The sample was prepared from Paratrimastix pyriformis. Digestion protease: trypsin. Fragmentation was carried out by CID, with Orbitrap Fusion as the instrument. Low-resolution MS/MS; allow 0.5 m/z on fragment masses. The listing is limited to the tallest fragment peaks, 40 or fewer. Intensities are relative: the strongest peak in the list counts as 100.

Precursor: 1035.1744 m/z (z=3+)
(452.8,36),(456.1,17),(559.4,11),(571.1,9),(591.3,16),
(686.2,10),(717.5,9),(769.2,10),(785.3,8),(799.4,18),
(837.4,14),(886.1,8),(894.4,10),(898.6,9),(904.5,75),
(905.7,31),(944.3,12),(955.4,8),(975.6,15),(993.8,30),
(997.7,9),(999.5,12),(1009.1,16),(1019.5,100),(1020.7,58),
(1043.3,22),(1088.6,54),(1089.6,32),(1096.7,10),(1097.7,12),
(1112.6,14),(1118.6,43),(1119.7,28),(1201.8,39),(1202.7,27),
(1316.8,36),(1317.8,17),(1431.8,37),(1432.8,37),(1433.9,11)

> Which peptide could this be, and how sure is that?
(+42.01)-MDAK(+229.16)EEILDDPQDDVVDPSESQK(+229.16) (99%)

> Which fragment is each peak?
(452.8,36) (y6++),(456.1,17) (?),(559.4,11) (?),(571.1,9) (?),(591.3,16) (y3),
(686.2,10) (?),(717.5,9) (b4),(769.2,10) (?),(785.3,8) (?),(799.4,18) (?),
(837.4,14) (y13++),(886.1,8) (?),(894.4,10) (y14++),(898.6,9) (?),(904.5,75) (y6),
(905.7,31) (y6 iso1),(944.3,12) (b14++),(955.4,8) (?),(975.6,15) (b6),(993.8,30) (b15++),
(997.7,9) (?),(999.5,12) (y16-H2O++),(1009.1,16) (?),(1019.5,100) (y7),(1020.7,58) (?),
(1043.3,22) (b16++),(1088.6,54) (b7),(1089.6,32) (b7 iso1),(1096.7,10) (?),(1097.7,12) (?),
(1112.6,14) (?),(1118.6,43) (y8),(1119.7,28) (y8 iso1),(1201.8,39) (b8),(1202.7,27) (b8 iso1),
(1316.8,36) (b9),(1317.8,17) (b9 iso1),(1431.8,37) (b10),(1432.8,37) (b10 iso1),(1433.9,11) (?)

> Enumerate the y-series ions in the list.
y3, y6, y7, y8, y13 and y14.

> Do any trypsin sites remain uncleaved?
1 in total, after K4.